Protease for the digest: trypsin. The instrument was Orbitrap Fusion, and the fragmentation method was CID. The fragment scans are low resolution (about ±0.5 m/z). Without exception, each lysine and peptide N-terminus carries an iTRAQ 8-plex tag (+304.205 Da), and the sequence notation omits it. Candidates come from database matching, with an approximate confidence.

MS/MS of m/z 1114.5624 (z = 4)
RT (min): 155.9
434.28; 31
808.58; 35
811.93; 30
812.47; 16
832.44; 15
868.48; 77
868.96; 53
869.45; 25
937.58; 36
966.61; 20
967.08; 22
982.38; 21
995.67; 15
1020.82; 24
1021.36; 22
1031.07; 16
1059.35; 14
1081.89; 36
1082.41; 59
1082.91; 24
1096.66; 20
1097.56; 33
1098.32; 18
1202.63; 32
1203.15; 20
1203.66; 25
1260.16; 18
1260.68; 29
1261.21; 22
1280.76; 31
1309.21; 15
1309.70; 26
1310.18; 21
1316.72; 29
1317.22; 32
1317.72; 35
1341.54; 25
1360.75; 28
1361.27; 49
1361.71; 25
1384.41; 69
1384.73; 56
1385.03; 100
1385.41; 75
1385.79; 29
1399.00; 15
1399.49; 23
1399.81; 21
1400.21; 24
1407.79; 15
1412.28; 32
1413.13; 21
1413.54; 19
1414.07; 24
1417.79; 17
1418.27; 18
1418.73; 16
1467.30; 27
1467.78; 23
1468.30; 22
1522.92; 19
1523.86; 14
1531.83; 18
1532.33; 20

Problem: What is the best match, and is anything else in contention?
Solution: {"EPWDGKDGELPVEDDIDLSDVELDDLEKDEL": "high, 99%"}

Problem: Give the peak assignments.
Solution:
868.48 b10++
937.58 y5
808.58 y4
1202.63 b16++
1280.76 y8
434.28 b1
1316.72 b18++
1467.30 b21++
1341.54 y30+++
966.61 b12++
1522.92 y10
1531.83 b22++
1260.16 b17++
1031.07 b13++
832.44 b4
1309.21 y29+++
1523.86 y10 isotope

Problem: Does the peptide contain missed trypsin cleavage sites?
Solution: The count is 2, after K6 and K28.

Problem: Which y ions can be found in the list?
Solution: y4, y5, y8, y10, y29 and y30.